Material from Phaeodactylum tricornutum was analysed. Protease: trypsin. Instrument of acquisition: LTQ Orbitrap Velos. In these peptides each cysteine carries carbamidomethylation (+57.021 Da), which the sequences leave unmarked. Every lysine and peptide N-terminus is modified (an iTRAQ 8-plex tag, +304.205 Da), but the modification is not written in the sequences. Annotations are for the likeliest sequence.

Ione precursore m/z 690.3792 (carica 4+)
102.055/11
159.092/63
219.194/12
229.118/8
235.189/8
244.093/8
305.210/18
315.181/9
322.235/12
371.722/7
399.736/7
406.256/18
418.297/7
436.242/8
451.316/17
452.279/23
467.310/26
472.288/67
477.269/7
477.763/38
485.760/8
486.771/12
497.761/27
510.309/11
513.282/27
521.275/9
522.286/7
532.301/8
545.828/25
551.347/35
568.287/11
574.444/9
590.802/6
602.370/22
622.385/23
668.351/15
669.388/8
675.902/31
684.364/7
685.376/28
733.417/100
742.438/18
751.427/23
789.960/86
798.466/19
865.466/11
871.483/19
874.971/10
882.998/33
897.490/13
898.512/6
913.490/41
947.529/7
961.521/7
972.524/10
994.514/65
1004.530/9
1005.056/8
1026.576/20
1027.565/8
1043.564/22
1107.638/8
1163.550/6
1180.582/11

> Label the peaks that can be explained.
733.417 (y10^2), 789.960 (y11^2), 472.288 (y4), 994.514 (b6), 159.092 (Imm-W), 551.347 (b2), 882.998 (y12^2), 675.902 (y9^2), 545.828 (y7^2), 751.427 (b4), 622.385 (b3), 452.279 (b1), 602.370 (y8^2), 305.210 (whole tag), 1180.582 (b7), 102.055 (Imm-E), 865.466 (b5), 510.309 (y6^2), 244.093 (EN internal), 229.118 (ID internal)

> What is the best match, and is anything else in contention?
FVAENEWIDFLAKDPSIR [firm, 99%]

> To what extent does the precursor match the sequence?
m/z (calc) = 690.3811; error = -2.7 ppm.

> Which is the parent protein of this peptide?
phosphoserine transaminase (PTTT1_LOCUS269, A0A8J9WZU8), residues 283 to 300.

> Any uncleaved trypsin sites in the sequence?
1, on the C-terminal side of K13.

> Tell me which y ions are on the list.
y4, y6, y7, y8, y9, y10, y11 and y12.